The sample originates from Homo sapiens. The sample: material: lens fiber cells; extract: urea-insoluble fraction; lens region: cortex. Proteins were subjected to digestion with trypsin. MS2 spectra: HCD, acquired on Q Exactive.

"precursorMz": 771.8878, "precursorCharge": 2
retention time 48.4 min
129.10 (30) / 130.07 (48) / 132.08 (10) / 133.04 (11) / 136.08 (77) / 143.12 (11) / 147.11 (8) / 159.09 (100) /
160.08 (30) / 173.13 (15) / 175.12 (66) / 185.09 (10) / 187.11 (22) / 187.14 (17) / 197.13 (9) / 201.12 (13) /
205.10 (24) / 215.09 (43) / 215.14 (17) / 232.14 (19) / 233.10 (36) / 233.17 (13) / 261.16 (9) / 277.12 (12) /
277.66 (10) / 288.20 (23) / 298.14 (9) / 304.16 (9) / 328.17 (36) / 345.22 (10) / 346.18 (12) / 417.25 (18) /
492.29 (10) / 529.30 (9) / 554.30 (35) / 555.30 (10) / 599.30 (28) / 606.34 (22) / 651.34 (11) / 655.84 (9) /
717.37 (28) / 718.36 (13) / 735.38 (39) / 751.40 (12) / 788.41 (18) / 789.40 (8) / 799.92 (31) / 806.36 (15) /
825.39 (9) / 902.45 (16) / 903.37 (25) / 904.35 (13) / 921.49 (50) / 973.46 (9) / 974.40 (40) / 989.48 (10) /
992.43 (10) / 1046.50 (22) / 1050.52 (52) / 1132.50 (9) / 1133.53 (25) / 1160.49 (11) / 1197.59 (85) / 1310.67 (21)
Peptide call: MTIFEK(cm)ENFIGR
ID confidence: 75%
Neutral mass: 1541.761 Da
Fragment assignments:
129.10 (30) unassigned / 130.07 (48) unassigned / 132.08 (10) unassigned / 133.04 (11) unassigned / 136.08 (77) unassigned / 143.12 (11) unassigned / 147.11 (8) unassigned / 159.09 (100) unassigned /
160.08 (30) unassigned / 173.13 (15) unassigned / 175.12 (66) y1 / 185.09 (10) unassigned / 187.11 (22) unassigned / 187.14 (17) internal TI-28 / 197.13 (9) internal TI-18 / 201.12 (13) unassigned /
205.10 (24) a2 / 215.09 (43) b2-18 / 215.14 (17) internal TI / 232.14 (19) y2 / 233.10 (36) b2 / 233.17 (13) internal IF-28 / 261.16 (9) internal IF / 277.12 (12) internal FE /
277.66 (10) unassigned / 288.20 (23) unassigned / 298.14 (9) unassigned / 304.16 (9) unassigned / 328.17 (36) b3-18 / 345.22 (10) y3 / 346.18 (12) b3 / 417.25 (18) unassigned /
492.29 (10) y4 / 529.30 (9) unassigned / 554.30 (35) unassigned / 555.30 (10) unassigned / 599.30 (28) y9(2+) / 606.34 (22) y5 / 651.34 (11) unassigned / 655.84 (9) y10(2+) /
717.37 (28) y6-18 / 718.36 (13) unassigned / 735.38 (39) y6 / 751.40 (12) unassigned / 788.41 (18) unassigned / 789.40 (8) unassigned / 799.92 (31) unassigned / 806.36 (15) unassigned /
825.39 (9) unassigned / 902.45 (16) unassigned / 903.37 (25) unassigned / 904.35 (13) unassigned / 921.49 (50) unassigned / 973.46 (9) unassigned / 974.40 (40) unassigned / 989.48 (10) unassigned /
992.43 (10) unassigned / 1046.50 (22) unassigned / 1050.52 (52) y8 / 1132.50 (9) unassigned / 1133.53 (25) unassigned / 1160.49 (11) unassigned / 1197.59 (85) y9 / 1310.67 (21) y10